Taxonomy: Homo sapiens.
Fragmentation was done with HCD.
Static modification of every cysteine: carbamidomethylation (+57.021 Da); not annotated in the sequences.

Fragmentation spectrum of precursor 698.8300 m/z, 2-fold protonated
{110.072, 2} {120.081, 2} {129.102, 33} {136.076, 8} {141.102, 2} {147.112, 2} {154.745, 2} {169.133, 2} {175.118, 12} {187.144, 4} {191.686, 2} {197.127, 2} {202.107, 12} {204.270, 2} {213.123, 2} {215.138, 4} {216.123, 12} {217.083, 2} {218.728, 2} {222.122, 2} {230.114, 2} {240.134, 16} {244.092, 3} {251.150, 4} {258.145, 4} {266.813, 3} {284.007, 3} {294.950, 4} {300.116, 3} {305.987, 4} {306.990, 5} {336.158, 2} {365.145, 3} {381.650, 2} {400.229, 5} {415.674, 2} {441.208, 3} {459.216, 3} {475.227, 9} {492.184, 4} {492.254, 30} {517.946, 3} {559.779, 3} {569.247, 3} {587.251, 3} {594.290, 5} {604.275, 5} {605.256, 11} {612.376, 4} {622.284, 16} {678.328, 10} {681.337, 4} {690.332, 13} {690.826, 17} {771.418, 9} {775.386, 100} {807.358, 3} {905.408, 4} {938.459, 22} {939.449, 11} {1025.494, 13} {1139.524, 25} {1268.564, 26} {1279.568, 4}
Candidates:
#1 KENSYPWPYGR, 90%
Formula: C65H89N17O18
Precursor error: -8.4 ppm
Intensity explained: 63%
Protein's organism: Homo sapiens
Precursor neutral mass: 1395.645 Da
Interpreted peaks:
175.118	y1
492.254	y4
678.328	y5
775.386	y6
938.459	y7
1025.494	y8
1139.524	y9
1268.564	y10
258.145	b2
459.216	b4
622.284	b5
905.408	b7
475.227	y4-NH3
240.134	b2-H2O
441.208	b4-H2O
604.275	b5-H2O
605.256	b5-NH3
594.290	a5
690.332	parent-NH3(2+)
244.092	internal-EN
365.145	internal-NSY
136.076	imm Y